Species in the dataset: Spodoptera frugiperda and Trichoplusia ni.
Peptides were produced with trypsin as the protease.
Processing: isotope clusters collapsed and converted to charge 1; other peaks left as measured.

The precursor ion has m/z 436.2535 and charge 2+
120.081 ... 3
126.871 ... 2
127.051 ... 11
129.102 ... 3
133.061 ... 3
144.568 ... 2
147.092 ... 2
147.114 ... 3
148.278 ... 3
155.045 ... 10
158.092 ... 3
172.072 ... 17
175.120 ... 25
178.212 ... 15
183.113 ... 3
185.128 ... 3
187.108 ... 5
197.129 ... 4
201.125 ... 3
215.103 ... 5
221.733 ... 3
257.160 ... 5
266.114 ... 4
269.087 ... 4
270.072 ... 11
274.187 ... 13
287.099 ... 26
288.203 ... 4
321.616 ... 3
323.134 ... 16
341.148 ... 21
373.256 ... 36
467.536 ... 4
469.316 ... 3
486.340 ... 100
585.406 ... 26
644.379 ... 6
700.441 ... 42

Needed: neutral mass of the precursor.
Applying (m/z − 1.00728) × 2 yields 870.492 Da.

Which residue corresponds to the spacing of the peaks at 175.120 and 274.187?
The residue matching the gap of 99.067 is valine (V), residue mass 99.068.

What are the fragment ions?
y1 +R at 175.120, y2 +V at 274.187, y3 +V at 373.256, y4 +L at 486.340, y5 +V at 585.406, y6 +D at 700.441, b2 +GN at 172.072, b3 +D at 287.099, y1-NH3 at 158.092, y2-NH3 at 257.160, y4-NH3 at 469.316, b2-NH3 at 155.045, b3-H2O at 269.087, b3-NH3 at 270.072, DV-CO internal at 187.108, DV internal at 215.103

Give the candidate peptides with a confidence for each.
GNDVLVVR, very strong, 99%

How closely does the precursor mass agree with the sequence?
m/z calculated: 436.2534. Resulting error: +0.2 ppm.

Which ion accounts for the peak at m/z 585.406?
m/z 585.406 is due to y5, that is, the last 5 residues (VLVVR), charge 1+.

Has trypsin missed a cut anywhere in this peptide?
It has none.